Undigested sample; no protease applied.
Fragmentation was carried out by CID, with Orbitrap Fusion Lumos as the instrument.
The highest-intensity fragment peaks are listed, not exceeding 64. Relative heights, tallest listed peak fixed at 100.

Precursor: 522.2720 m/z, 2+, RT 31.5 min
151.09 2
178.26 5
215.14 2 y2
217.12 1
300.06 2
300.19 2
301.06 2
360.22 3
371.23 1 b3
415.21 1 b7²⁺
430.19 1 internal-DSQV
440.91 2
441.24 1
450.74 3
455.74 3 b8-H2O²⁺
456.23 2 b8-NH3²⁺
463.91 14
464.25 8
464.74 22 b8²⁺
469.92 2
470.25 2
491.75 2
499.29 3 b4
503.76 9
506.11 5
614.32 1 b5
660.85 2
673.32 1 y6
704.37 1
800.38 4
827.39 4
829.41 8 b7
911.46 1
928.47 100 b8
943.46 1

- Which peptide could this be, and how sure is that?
  KEIQDSQVP [0.99]

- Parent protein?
  Nestin (NES, P48681), residues 532 to 540.